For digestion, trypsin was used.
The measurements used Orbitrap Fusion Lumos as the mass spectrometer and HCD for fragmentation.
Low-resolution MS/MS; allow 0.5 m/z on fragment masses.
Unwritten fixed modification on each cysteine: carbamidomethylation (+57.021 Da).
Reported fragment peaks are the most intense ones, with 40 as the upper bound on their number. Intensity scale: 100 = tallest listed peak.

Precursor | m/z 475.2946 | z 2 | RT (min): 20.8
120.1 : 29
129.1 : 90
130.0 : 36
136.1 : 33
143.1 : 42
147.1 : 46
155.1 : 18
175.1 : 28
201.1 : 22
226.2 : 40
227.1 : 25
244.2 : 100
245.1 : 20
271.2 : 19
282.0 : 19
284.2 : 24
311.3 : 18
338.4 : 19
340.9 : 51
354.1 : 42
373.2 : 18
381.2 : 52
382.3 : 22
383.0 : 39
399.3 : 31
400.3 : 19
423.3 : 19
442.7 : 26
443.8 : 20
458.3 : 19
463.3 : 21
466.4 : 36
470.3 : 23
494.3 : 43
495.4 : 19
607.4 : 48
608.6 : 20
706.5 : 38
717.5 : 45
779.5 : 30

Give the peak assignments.
147.1 [y1 +K], 706.5 [y6], 381.2 [b4], 494.3 [b5 +I], 607.4 [b6 +L], 129.1 [y1-H2O], 226.2 [b3-H2O or y2-H2O], 244.2 [y2 or b3], 354.1 [y6++ or b7++], 466.4 [parent-H2O++], 495.4 [b5 isotope]

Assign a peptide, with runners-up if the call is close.
GSVHILVPK
Certainty: very high
Other contenders: none

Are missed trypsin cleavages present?
None present.

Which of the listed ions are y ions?
y1 and y6.

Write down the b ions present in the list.
b4, b5 and b6.

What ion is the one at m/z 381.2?
m/z 381.2 is b4: the first 4 residues (GSVH), charge 1+.